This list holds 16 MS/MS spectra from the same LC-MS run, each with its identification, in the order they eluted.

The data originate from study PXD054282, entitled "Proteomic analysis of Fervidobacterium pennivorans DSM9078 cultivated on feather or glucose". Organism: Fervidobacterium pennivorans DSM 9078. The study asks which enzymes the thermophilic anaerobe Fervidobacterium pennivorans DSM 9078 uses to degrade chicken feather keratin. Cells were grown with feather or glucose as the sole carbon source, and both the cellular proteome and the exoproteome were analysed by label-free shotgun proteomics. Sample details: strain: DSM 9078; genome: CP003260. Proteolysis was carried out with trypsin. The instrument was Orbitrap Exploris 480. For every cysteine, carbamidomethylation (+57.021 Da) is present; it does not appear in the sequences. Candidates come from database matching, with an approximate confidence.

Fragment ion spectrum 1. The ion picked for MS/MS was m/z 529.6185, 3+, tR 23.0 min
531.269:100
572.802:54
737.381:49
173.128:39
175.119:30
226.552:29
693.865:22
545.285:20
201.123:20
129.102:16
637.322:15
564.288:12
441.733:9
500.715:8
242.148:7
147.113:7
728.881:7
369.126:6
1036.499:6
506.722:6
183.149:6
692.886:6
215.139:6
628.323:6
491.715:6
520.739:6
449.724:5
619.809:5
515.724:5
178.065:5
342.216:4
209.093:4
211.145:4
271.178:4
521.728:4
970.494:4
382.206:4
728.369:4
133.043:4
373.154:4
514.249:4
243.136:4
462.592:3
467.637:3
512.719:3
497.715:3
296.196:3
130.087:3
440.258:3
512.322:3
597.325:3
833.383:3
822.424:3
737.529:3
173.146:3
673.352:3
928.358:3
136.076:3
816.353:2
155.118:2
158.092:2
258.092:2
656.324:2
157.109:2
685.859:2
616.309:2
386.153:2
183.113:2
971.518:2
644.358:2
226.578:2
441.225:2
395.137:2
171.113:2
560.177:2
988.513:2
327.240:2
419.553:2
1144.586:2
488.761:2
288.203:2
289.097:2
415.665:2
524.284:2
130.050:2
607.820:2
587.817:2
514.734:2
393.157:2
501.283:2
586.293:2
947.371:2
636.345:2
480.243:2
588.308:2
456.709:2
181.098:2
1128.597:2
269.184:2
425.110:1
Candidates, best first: {"ISIEPAHLERHER": "99%"}
Neutral mass: 1585.834 Da
Peak labels:
y1 175.119
y3 441.225
y4 597.325
y7²⁺ 488.761
y9 1144.586
y9²⁺ 572.802
y10²⁺ 637.322
y11²⁺ 693.865
y12²⁺ 737.381
b2 201.123
y1-H2O 157.109
y1-NH3 158.092
y6-NH3 822.424
y7-NH3²⁺ 480.243
y9-NH3²⁺ 564.288
y10-H2O²⁺ 628.323
y12-H2O²⁺ 728.369
b2-H2O 183.113
b3-H2O 296.196
a2 173.128
int IE-CO 215.139
int IE 243.136

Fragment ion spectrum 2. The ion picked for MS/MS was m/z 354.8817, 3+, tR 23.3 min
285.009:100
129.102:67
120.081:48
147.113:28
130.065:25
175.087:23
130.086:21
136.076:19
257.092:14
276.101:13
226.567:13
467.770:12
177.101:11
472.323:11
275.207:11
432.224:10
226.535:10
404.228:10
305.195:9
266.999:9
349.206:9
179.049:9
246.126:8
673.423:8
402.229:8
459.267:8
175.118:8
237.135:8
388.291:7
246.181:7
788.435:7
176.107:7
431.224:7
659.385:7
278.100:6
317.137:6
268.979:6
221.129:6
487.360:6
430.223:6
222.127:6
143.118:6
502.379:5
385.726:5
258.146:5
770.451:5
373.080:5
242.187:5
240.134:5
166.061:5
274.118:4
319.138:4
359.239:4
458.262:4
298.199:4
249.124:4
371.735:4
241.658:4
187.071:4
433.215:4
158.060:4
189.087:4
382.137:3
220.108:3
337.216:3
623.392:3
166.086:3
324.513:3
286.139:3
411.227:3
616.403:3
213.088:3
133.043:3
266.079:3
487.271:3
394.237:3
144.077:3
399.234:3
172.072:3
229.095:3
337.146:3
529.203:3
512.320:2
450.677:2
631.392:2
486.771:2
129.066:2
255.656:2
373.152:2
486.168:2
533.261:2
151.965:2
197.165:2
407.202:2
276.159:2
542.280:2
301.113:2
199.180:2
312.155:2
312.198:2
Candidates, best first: {"KIRELFEK": "85%"}
Neutral mass: 1061.623 Da
Peak labels:
y1 147.113
y2 276.159
y6²⁺ 411.227
y7²⁺ 467.770
b2 242.187
b6²⁺ 394.237
y1-H2O 129.102
y1-NH3 130.086
y2-H2O 258.146
y6-H2O²⁺ 402.229
y7-NH3²⁺ 459.267
b4-NH3²⁺ 255.656
b5-NH3 623.392
b5-NH3²⁺ 312.198
b6-NH3 770.451
b6-NH3²⁺ 385.726
precursor-NH3³⁺ 349.206
int IRE 399.234
int IREL 512.320
F immonium 120.081

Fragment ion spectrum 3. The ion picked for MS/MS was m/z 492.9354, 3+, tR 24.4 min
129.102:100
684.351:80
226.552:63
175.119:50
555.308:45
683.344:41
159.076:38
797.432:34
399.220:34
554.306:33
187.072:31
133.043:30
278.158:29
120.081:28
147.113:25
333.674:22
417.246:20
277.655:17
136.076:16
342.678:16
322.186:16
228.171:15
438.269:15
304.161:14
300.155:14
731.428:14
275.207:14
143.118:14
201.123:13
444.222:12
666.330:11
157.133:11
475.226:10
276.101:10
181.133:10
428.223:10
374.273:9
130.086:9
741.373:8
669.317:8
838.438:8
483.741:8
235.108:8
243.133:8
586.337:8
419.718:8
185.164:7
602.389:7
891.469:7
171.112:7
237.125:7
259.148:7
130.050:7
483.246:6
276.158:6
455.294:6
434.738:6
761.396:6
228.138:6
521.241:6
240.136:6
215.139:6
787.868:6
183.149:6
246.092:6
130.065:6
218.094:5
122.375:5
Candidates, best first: {"KVINMCEEVVKK": "90%"}
Neutral mass: 1475.784 Da
Peak labels:
y1 147.113
y2 275.207
y3 374.273
y5 602.389
y6 731.428
b2 228.171
b4 455.294
b5 586.337
y1-H2O 129.102
y1-NH3 130.086
b4-NH3 438.269
C(cam) immonium 133.043
Apparently also in the isolation window: DAIEHLER (2+), giving y1 175.119, b2 187.072, b3 300.155, y2 304.161, y3 417.246, y4 554.306, y5 683.344

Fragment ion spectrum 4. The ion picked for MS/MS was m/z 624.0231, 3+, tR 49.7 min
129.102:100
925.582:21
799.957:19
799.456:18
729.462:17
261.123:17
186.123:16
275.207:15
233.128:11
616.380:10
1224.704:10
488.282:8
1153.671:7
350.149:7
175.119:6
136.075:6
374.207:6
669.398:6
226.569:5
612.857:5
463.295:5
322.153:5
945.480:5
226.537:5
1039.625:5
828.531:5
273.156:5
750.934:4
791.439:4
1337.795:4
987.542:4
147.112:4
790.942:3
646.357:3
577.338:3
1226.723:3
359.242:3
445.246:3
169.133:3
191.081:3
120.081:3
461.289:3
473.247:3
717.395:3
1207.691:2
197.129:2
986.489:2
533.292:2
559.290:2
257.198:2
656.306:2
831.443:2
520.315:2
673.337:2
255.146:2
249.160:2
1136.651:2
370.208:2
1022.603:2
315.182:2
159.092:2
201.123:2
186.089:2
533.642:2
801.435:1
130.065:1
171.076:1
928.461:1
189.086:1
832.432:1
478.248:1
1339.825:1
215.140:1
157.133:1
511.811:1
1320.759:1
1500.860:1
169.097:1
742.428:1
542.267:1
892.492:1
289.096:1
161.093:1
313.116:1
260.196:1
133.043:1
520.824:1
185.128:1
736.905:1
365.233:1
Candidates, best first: {"SGKPYIANNPVLKEALR": "99%"}
Neutral mass: 1869.047 Da
Peak labels:
y1 175.119
y3 359.242
y4 488.282
y5 616.380
y6 729.462
y6²⁺ 365.233
y7 828.531
y8 925.582
y8²⁺ 463.295
y9 1039.625
y9²⁺ 520.315
y10 1153.671
y10²⁺ 577.338
y11 1224.704
y11²⁺ 612.857
y12 1337.795
y12²⁺ 669.398
y13 1500.860
y13²⁺ 750.934
y14²⁺ 799.456
b3 273.156
b4 370.208
b6 646.357
b7 717.395
b8 831.443
b9 945.480
b9²⁺ 473.247
y9-NH3 1022.603
y10-NH3 1136.651
y11-NH3 1207.691
y12-NH3 1320.759
y14-NH3²⁺ 790.942
b3-H2O 255.146
b9-NH3 928.461
int PYI 374.207
int PYIA 445.246
int PYIAN 559.290
Y immonium 136.075
y14-NH3²⁺ isotope 791.439
y14²⁺ isotope 799.957

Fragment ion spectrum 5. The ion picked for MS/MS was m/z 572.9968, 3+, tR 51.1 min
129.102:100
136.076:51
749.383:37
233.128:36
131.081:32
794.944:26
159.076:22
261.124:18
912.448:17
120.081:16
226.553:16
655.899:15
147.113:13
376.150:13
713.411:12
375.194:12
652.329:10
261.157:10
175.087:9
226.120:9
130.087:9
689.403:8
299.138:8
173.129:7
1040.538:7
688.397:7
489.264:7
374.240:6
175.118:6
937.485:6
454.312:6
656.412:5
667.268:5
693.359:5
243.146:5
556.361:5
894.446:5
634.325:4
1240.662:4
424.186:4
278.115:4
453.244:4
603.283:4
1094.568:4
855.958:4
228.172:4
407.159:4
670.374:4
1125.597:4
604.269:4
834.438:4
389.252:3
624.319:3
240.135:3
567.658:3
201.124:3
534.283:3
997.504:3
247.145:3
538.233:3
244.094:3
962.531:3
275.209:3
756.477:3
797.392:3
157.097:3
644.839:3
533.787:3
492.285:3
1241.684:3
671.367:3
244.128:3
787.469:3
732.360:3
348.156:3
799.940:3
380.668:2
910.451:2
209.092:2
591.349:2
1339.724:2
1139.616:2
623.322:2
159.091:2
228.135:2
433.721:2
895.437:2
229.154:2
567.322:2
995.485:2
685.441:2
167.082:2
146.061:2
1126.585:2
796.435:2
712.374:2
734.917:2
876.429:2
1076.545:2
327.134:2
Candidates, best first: {"KYDGERVIAGNIILR": "90%"}
Neutral mass: 1715.969 Da
Peak labels:
y1 175.118
y6 685.441
y7 756.477
y12²⁺ 655.899
y13²⁺ 713.411
y14²⁺ 794.944
precursor-NH3³⁺ 567.322
Y immonium 136.076
precursor-NH3³⁺ isotope 567.658

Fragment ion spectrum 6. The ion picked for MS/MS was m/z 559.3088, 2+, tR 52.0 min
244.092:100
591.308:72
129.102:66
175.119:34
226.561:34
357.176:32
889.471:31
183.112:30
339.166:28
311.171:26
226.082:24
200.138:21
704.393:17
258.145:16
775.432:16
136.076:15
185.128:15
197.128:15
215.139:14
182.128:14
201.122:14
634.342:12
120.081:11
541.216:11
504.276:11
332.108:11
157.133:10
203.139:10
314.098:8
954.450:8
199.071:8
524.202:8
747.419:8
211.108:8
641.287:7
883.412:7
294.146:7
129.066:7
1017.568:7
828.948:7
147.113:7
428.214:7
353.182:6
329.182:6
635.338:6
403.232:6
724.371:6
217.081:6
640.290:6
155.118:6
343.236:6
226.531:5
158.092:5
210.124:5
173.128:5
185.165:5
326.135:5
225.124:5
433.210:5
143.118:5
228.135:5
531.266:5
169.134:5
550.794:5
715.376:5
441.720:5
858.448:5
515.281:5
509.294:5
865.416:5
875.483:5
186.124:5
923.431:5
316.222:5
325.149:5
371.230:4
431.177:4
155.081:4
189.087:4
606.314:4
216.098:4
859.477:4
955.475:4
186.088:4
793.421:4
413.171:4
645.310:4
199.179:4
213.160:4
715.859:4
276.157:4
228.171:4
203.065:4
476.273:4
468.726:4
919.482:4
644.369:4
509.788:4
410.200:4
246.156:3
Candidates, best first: {"ELQLSASLEK": "90%"}
Neutral mass: 1116.603 Da
Peak labels:
y1 147.113
y2 276.157
y4 476.273
y6 634.342
y7 747.419
y8 875.483
y1-H2O 129.102
y2-H2O 258.145
y3-H2O 371.230
y8-NH3 858.448
b2-H2O 225.124
b3-H2O 353.182
a2 215.139
precursor-NH3²⁺ 550.794
Apparently also in the isolation window: QVDSEVKNAISTVER (3+), giving y1 175.119, b2 228.135, y3 403.232, y4 504.276, y5 591.308, y6 704.393, y7 775.432, y8 889.471, y9 1017.568

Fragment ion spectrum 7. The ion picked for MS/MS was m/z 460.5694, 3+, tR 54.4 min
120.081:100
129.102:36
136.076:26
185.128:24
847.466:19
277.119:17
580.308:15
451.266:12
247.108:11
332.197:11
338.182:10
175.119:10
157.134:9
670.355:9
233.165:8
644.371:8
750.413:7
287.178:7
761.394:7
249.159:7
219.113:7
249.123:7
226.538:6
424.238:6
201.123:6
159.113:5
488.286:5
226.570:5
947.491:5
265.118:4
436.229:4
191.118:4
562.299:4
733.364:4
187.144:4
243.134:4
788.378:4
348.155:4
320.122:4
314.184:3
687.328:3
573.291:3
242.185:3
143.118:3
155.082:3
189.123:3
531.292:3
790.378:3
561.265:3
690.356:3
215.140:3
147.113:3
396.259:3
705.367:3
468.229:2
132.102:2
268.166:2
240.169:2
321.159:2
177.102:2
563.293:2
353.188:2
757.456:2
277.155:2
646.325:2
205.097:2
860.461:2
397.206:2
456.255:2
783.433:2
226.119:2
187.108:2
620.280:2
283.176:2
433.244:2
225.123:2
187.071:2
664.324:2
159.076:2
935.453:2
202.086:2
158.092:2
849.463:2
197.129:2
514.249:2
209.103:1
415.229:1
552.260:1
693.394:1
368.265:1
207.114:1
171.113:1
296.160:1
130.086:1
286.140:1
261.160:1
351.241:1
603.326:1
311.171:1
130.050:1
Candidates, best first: {"FGDISVASFHATK": "99%"}
Neutral mass: 1378.686 Da
Peak labels:
y1 147.113
y4 456.255
y5 603.326
y7 761.394
y8 860.461
y9 947.491
b2 205.097
b3 320.122
b7 690.356
y1-H2O 129.102
y1-NH3 130.086
a2 177.102
int GDI 286.140
F immonium 120.081

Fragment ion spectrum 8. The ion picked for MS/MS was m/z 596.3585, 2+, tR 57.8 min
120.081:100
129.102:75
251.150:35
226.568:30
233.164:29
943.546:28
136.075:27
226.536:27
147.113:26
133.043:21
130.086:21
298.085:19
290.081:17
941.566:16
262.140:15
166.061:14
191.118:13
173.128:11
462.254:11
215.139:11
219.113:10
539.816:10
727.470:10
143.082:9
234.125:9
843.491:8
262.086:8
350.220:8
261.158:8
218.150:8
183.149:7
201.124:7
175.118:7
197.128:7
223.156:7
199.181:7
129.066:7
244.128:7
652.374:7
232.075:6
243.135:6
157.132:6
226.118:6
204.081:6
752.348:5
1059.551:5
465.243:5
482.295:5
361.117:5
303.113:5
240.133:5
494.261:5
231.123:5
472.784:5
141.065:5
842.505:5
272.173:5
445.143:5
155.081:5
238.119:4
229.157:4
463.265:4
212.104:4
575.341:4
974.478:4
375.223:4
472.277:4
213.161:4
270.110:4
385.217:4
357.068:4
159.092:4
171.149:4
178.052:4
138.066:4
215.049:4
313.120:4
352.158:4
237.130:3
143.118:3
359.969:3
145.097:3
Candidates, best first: {"LHVDPISVIAK": "99%"}
Neutral mass: 1190.702 Da
Peak labels:
y1 147.113
y2 218.150
y7 727.470
y8 842.505
y9 941.566
y10²⁺ 539.816
b2 251.150
b3 350.220
b4 465.243
y1-H2O 129.102
y1-NH3 130.086
y2-NH3 201.124
a2 223.156

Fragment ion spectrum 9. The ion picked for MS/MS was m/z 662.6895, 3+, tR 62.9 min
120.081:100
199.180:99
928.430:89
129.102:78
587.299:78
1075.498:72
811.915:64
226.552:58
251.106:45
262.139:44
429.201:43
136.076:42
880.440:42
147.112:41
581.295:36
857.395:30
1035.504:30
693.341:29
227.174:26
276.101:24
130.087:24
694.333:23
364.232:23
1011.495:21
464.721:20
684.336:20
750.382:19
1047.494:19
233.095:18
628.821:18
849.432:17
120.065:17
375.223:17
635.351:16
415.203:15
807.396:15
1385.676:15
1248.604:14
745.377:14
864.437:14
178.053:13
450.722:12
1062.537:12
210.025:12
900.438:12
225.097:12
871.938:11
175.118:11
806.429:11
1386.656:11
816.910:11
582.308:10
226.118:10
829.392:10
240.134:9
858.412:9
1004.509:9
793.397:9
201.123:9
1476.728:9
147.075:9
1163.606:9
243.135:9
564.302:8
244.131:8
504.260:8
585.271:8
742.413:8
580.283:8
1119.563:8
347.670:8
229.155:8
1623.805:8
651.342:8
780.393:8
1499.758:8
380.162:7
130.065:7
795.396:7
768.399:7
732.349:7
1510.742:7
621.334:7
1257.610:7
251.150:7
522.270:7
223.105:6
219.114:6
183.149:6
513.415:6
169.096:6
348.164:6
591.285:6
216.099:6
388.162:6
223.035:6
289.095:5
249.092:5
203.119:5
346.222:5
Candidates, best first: {"LIHSVYRLEELEEIDK": "90%"}
Neutral mass: 1985.047 Da
Peak labels:
y1 147.112
y2 262.139
y3 375.223
y4 504.260
y12²⁺ 768.399
y13²⁺ 811.915
y14²⁺ 880.440
y14³⁺ 587.299
b2 227.174
b3 364.232
y1-H2O 129.102
y1-NH3 130.087
y2-H2O 244.131
y7-NH3 858.412
y10-NH3²⁺ 628.821
y14-NH3²⁺ 871.938
b3-H2O 346.222
a2 199.180
Y immonium 136.076

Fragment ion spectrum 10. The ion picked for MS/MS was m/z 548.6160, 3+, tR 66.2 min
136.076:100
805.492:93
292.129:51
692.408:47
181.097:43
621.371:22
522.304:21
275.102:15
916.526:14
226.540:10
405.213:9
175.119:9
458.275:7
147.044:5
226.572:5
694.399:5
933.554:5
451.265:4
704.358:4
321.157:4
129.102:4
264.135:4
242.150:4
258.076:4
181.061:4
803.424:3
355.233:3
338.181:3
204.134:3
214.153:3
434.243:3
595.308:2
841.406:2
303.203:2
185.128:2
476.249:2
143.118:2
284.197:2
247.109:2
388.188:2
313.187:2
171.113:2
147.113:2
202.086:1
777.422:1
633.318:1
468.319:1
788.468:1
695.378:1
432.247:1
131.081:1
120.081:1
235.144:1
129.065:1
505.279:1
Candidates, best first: {"KLEFDAVM[Oxidation]VYEVGK": "99%"}
Neutral mass: 1642.826 Da
Peak labels:
y1 147.113
y2 204.134
y3 303.203
y4 432.247
y5 595.308
y7 841.406
b5 633.318
b6 704.358
b7 803.424
y1-H2O 129.102
F immonium 120.081
Y immonium 136.076
Apparently also in the isolation window: YQLAVALYR (2+), giving y1 175.119, b2 292.129, y2 338.181, b3 405.213, y3 451.265, b4 476.249, y4 522.304, y5 621.371, y6 692.408, y7 805.492, y8 933.554

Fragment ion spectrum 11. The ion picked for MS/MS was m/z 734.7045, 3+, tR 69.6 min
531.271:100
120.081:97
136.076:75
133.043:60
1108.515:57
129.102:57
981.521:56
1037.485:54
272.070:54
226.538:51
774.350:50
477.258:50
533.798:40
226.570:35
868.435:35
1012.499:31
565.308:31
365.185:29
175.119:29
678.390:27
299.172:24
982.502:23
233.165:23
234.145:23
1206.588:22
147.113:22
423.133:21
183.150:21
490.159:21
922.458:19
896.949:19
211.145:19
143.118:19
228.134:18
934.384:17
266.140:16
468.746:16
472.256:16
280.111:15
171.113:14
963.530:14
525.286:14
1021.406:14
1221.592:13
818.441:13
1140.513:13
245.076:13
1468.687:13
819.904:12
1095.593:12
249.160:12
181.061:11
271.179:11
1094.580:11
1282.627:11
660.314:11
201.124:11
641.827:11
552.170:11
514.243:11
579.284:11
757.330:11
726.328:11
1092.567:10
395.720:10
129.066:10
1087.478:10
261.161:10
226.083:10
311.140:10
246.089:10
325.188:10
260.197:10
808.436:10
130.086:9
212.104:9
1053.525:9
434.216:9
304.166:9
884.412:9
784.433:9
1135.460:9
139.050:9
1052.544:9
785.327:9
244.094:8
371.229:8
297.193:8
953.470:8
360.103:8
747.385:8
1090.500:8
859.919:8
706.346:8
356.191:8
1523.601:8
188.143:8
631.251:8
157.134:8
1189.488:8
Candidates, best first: {"KLEKGDFYLADDEISIMSK": "99%"}
Neutral mass: 2201.092 Da
Peak labels:
y1 147.113
y2 234.145
y3 365.185
y5 565.308
y6 678.390
y8 922.458
y9 1037.485
y10 1108.515
y11 1221.592
b3 371.229
b7 818.441
b8 981.521
b9 1094.580
y1-H2O 129.102
y1-NH3 130.086
y10-H2O 1090.500
int DDE 360.103
F immonium 120.081
Y immonium 136.076

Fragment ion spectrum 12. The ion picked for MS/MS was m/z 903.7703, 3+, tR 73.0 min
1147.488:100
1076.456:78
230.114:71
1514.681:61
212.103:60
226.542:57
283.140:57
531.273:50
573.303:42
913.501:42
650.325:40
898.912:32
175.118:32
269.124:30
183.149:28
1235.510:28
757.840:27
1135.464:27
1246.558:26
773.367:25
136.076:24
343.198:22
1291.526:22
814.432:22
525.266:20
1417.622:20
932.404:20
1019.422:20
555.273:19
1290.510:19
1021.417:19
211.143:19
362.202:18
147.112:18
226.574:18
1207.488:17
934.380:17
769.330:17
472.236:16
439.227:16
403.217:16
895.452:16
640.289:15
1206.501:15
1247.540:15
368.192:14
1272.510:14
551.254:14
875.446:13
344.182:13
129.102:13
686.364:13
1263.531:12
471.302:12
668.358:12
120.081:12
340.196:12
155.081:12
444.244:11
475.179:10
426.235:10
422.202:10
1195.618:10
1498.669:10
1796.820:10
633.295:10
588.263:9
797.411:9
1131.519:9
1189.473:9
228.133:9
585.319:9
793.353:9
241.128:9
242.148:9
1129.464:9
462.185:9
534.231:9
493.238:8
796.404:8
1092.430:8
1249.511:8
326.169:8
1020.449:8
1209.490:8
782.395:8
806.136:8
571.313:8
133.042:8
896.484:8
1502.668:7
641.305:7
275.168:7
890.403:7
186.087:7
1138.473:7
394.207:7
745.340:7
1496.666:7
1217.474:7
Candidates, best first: {"TQITELQVPNAPGNVAGSYEDYSQK": "99%"}
Neutral mass: 2708.289 Da
Peak labels:
y1 147.112
y2 275.168
y3 362.202
y4 525.266
y5 640.289
y6 769.330
y7 932.404
y8 1019.422
y9 1076.456
y10 1147.488
y11 1246.558
y13 1417.622
y14 1514.681
y14²⁺ 757.840
y15²⁺ 793.353
y17 1796.820
y17²⁺ 898.912
b2 230.114
b3 343.198
b4 444.244
b6 686.364
b7 814.432
b8 913.501
b11 1195.618
y1-H2O 129.102
y10-H2O 1129.464
y14-H2O 1496.666
y17-NH3²⁺ 890.403
b2-H2O 212.103
b3-NH3 326.169
b4-H2O 426.235
b5-H2O 555.273
b6-H2O 668.358
b7-NH3 797.411
b8-NH3 896.484
int PG 155.081
int NA 186.087
int QV 228.133
int QI 242.148
int PGN 269.124
int PNA 283.140
int ITE 344.182
int PGNV 368.192
int QVPN 439.227
int QITE 472.236
int PNAPGN 551.254
Y immonium 136.076

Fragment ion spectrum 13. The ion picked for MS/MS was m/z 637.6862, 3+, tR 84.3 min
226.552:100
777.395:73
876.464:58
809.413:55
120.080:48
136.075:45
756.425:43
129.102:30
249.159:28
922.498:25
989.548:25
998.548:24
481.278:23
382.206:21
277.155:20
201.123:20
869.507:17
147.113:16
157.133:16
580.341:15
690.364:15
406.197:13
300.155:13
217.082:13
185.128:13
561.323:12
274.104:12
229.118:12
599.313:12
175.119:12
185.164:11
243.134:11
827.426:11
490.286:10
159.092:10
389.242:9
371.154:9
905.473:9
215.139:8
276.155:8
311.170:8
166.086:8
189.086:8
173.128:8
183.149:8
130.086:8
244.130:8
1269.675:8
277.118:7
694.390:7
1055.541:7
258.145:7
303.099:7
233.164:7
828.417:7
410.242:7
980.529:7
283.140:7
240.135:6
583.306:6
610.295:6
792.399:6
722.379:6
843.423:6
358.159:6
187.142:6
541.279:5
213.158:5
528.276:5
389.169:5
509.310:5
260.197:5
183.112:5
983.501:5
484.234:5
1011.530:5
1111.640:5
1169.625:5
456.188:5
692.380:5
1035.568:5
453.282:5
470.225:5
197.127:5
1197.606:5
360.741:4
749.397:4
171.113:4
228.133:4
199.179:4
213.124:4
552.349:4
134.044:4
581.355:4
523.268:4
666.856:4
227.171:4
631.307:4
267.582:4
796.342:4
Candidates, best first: {"APNVVVNDIIVSEATIEK": "99%"}
Neutral mass: 1910.037 Da
Peak labels:
y1 147.113
y2 276.155
y3 389.242
y4 490.286
y5 561.323
y6 690.364
y7 777.395
y8 876.464
y9 989.548
b3 283.140
b4 382.206
b5 481.278
b6 580.341
b7 694.390
b8 809.413
b9 922.498
y1-H2O 129.102
y1-NH3 130.086
y2-H2O 258.145
y14-H2O²⁺ 756.425
b9-NH3 905.473
a5 453.282
a6 552.349
int PNV 311.170
int PNVV 410.242
int PNVVV 509.310
Apparently also in the isolation window: YLELPEELIR (2+), giving y1 175.119, b2 277.155, b3 406.197, y7 869.507, y8 998.548, y9 1111.640

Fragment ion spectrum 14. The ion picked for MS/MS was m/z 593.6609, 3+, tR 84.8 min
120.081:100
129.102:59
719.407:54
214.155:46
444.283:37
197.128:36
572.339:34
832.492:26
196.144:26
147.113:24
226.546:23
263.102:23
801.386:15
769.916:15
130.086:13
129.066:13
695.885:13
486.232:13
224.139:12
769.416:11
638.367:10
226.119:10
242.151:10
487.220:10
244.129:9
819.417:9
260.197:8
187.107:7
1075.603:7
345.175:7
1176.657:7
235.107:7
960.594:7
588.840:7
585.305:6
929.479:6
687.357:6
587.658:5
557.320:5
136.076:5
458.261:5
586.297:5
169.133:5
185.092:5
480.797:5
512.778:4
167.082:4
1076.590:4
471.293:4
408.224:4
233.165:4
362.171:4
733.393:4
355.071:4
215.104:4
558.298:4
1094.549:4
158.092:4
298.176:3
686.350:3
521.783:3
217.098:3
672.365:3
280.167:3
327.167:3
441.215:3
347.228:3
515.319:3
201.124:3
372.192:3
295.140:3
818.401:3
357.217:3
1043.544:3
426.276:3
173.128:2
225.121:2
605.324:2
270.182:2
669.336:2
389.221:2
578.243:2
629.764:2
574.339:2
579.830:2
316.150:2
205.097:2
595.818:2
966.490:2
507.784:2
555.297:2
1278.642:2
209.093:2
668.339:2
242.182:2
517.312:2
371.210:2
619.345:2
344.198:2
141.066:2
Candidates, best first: {"QIFDVTDKLFGAPSIK": "99%"}
Neutral mass: 1777.961 Da
Peak labels:
y1 147.113
y2 260.197
y3 347.228
y4 444.283
y5 515.319
y6 572.339
y7 719.407
y8 832.492
y9 960.594
y9²⁺ 480.797
y10 1075.603
y11 1176.657
y11²⁺ 588.840
y12²⁺ 638.367
y13²⁺ 695.885
y14²⁺ 769.416
b2 242.151
b3 389.221
b12²⁺ 668.339
y1-H2O 129.102
y1-NH3 130.086
y4-H2O 426.276
y11-H2O²⁺ 579.830
b2-H2O 224.139
b2-NH3 225.121
b3-H2O 371.210
b3-NH3 372.192
b4-H2O 486.232
b4-NH3 487.220
b5-H2O 585.305
b6-H2O 686.350
b7-H2O 801.386
b8-H2O 929.479
b9-NH3 1043.544
b9-H2O²⁺ 521.783
b10-NH3²⁺ 595.818
a2 214.155
precursor-H2O³⁺ 587.658
int GA 129.066
int PS-H2O 167.082
int VT-CO 173.128
int PS 185.092
int DV-CO 187.107
int VT 201.124
int FG 205.097
int DV 215.104
int GAP 226.119
int FD-CO 235.107
int DK 244.129
int FD 263.102
int PSI-H2O 280.167
int PSI 298.176
int DVT 316.150
int TDK-H2O 327.167
int TDK 345.175
int FDV 362.171
int TDKL 458.261
F immonium 120.081
y14²⁺ isotope 769.916

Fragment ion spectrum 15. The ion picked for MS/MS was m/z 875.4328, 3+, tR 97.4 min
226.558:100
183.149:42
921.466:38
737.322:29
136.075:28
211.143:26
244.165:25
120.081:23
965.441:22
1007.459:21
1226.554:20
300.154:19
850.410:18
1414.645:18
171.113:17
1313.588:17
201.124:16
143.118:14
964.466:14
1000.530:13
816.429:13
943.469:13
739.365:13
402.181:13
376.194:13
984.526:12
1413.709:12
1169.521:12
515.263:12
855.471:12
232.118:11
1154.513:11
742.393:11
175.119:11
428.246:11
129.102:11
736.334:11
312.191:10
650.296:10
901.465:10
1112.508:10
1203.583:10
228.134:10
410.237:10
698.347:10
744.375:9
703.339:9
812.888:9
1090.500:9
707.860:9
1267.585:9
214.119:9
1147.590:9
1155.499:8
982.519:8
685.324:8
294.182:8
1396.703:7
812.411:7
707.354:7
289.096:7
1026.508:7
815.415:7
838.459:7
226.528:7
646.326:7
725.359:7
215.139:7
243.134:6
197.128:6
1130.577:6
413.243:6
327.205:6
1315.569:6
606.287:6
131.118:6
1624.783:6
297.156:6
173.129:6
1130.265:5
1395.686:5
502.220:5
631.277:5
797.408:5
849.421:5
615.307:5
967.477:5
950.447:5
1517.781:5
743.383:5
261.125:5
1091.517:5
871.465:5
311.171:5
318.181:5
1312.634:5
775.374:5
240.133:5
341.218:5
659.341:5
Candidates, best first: {"ICQLLNIEYPIIM[Oxidation]GGM[Oxidation]SWAGTPK": "99%"}
Neutral mass: 2623.277 Da
Peak labels:
y2 244.165
y6 659.341
y9 950.447
y10 1007.459
y11 1154.513
y12 1267.585
y14²⁺ 739.365
b3 402.181
b4 515.263
b6 742.393
b7 855.471
b8 984.526
b9 1147.590
y1-H2O 129.102
y3-H2O 327.205
y5-H2O²⁺ 228.134
y10-CH4SO 943.469
y11-CH4SO 1090.500
y12-CH4SO 1203.583
b6-NH3 725.359
b7-NH3 838.459
b8-NH3 967.477
b9-NH3 1130.577
Y immonium 136.075

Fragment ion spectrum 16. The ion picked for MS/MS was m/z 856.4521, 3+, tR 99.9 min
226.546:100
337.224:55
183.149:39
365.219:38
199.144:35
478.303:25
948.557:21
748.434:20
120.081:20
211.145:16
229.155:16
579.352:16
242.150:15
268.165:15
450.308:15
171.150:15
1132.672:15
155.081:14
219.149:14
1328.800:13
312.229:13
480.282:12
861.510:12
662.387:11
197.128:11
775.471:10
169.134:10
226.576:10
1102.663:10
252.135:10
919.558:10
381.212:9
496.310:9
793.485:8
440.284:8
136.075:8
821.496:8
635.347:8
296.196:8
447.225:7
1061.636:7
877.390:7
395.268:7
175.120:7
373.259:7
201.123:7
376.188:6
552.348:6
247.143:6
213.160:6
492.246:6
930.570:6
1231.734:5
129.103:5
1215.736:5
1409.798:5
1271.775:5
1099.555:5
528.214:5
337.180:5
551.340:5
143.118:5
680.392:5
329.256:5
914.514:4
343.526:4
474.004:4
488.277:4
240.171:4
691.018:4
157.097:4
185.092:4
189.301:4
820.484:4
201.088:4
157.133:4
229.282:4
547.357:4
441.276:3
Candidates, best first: {"FVEALSDDFNTPVALSIIFDVVR": "99%"}
Neutral mass: 2566.334 Da
Peak labels:
y1 175.120
y3 373.259
y4 488.277
y5 635.347
y6 748.434
y7 861.510
y8 948.557
y9 1061.636
y10 1132.672
y11 1231.734
y12 1328.800
b2 247.143
b3 376.188
b4 447.225
b8 877.390
a2 219.149
F immonium 120.081